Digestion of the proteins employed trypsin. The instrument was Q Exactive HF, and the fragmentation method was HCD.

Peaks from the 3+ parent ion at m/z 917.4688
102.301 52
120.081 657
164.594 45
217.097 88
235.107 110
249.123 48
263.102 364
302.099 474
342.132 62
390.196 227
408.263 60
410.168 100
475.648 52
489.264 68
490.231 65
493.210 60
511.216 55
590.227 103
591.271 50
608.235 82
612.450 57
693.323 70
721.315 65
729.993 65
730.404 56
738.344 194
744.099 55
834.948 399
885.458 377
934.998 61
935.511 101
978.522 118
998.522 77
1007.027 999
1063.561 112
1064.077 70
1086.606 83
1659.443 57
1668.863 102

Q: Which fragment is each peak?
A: {"imm(F)": 120.081, "a2": 235.107, "int FT": 249.123, "b2": 263.102, "y3": 390.196, "b3": 410.168, "y4": 489.264, "b4-H2O": 493.210, "b4": 511.216, "b5-NH3": 608.235, "b6-NH3": 721.315, "y6": 730.404, "b6": 738.344, "y14^2": 834.948, "y15^2": 885.458, "y16^2": 934.998, "y17^2": 978.522, "y18-NH3^2": 998.522, "y18^2": 1007.027, "y19^2": 1063.561, "y9": 1086.606, "y14": 1668.863}

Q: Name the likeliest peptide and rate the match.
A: FDFTNLGSVTPEDLQKVEQIVNEK
Posterior probability: 99%

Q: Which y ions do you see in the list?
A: y3, y4, y6, y9, y14, y15, y16, y17, y18 and y19.

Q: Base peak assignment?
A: For m/z 1007.027, the assignment is y18^2: the last 18 residues (GSVTPEDLQKVEQIVNEK), charge 2+.